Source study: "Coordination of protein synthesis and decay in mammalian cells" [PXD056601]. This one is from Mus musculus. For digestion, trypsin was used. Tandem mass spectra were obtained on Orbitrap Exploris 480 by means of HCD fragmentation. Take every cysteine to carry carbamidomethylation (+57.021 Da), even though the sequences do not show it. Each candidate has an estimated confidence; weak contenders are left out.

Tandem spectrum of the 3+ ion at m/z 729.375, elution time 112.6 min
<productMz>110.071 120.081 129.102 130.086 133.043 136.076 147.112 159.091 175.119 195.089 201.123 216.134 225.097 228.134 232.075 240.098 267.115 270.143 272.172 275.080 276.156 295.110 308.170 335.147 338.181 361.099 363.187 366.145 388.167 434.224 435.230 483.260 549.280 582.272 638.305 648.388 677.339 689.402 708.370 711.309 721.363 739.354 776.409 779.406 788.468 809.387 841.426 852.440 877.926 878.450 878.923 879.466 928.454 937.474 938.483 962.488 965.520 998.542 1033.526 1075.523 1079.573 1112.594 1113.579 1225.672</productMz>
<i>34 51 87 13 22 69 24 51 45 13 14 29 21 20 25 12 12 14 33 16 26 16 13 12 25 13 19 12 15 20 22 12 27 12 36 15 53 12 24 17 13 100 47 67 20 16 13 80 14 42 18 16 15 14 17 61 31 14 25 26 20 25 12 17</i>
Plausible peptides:
- SHLLAADAVSSTAWVQTLCR - 99%
Mods: only the fixed ones
Elemental formula: C94H152N28O30S
Calculated mass: 2185.0950 Da
Backbone bonds with an ion: 12 of 19
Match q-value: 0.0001
Protein's organism: Mus musculus
Neutral mass: 2185.103 Da
Order not fixed by the main ion series: S1-H2, L4-D7, V9-S10, S11-T12, T17-L18
What each peak is:
mz,ion
110.071,imm. H
133.043,imm. C(cam)
159.091,imm. W
175.119,y1
225.097,b2
335.147,y2
338.181,b3
483.260,b10++
549.280,y4
677.339,y5
708.370,b7
776.409,y6
779.406,b8
962.488,y7
965.520,b10
1033.526,y8